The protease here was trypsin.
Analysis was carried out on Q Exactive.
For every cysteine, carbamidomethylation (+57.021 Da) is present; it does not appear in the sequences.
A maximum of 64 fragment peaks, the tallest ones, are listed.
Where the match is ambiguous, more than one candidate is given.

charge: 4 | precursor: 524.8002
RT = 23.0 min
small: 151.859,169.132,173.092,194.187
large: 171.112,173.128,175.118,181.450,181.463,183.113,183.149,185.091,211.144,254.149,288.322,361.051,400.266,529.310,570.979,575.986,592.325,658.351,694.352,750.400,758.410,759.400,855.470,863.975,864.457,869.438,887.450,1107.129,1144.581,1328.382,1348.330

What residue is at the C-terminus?
Arginine (R)

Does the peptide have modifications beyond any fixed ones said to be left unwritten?
Negative.

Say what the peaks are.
[(759.400, "y6"), (183.149, "internal-PI-CO"), (575.986, "y15+++"), (887.450, "y7"), (758.410, "y13++"), (400.266, "y3"), (869.438, "y7-H2O"), (529.310, "y4"), (658.351, "y5"), (171.112, "b2"), (254.149, "b3-H2O"), (1144.581, "y10"), (211.144, "internal-PI"), (694.352, "y12++"), (175.118, "y1"), (173.092, "internal-AT")]

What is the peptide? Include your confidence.
VATVPIKDKGTVQTEEKPR [98%]

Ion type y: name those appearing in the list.
y1, y3, y4, y5, y6, y7, y10, y12, y13 and y15.

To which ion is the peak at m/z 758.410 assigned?
Assignment for m/z 758.410: y13++, i.e. the last 13 residues (KDKGTVQTEEKPR), charge 2+.

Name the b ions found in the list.
b2.

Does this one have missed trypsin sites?
Cleavage did not occur after K7 and K9; the total is 2.